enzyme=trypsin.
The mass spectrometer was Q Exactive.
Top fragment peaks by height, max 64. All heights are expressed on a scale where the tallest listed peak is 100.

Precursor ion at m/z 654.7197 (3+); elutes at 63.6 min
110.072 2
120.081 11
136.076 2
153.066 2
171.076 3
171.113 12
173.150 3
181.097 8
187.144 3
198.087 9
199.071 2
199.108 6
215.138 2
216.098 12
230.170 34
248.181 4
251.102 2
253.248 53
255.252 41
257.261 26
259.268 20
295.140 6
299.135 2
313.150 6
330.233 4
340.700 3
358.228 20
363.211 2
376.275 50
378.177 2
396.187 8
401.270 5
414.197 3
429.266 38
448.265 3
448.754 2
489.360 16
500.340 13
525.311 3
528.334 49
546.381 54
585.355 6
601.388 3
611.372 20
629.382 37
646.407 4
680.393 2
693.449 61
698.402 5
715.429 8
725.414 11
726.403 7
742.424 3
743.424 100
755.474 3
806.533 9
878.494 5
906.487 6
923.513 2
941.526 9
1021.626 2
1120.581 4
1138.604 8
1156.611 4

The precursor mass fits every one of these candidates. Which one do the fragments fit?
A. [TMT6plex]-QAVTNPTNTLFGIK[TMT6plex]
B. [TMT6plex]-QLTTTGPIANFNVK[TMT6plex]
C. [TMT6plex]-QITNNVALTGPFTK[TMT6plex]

Option: A; peptide: [TMT6plex]-QAVTNPTNTLFGIK[TMT6plex].

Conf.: confident
Peak labels:
immonium F 120.081
int. AV 171.113
int. PT-18 181.097
int. TL-28 187.144
int. TN-18 198.087
int. PT 199.108
int. TL 215.138
int. TN 216.098
cleaved tag 230.170
int. TNP-18 295.140
int. TNP 313.150
a1 330.233
b1 358.228
y1 376.275
a2 401.270
int. TNPT 414.197
b2 429.266
y2 489.360
a3 500.340
b3 528.334
y3 546.381
a4 601.388
b4-18 611.372
b4 629.382
y4 693.449
a5 715.429
b5-18 725.414
b5-17 726.403
b5 743.424
y5 806.533
b7-18 923.513
b7 941.526
y7 1021.626
b9-18 1138.604
b9 1156.611